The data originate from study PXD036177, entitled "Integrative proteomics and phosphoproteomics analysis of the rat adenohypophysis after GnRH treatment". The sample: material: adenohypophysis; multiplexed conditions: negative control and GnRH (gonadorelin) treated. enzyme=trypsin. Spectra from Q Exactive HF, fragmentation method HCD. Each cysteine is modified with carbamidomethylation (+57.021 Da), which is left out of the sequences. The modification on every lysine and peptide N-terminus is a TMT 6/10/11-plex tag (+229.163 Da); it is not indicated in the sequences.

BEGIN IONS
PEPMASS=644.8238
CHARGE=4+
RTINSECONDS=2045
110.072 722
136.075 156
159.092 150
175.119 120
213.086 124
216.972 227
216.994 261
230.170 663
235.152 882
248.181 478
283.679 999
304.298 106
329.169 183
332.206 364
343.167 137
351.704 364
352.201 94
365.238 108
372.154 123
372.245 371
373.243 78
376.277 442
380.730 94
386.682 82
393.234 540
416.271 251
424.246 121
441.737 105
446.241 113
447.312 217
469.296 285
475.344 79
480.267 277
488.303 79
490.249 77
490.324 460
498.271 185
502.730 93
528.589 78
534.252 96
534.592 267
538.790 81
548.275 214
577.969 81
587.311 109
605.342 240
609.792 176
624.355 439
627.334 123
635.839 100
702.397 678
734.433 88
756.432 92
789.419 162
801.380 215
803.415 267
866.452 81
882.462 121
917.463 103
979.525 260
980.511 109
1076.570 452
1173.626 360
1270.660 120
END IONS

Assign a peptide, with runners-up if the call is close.
CTGHSSYITHLDWSPDNK
Confidence: 99%

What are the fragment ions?
110.072 = imm H | 136.075 = imm Y | 159.092 = imm W | 230.170 = tag ion | 343.167 = b(4)++ | 351.704 = y(4)++ | 376.277 = y(1) | 386.682 = b(5)++ | 490.324 = y(2) | 502.730 = b(7)-H2O++ | 534.592 = b(12)+++ | 548.275 = b(3) | 605.342 = y(3) | 609.792 = b(9)-H2O++ | 702.397 = y(4) | 789.419 = y(5) | 801.380 = b(12)++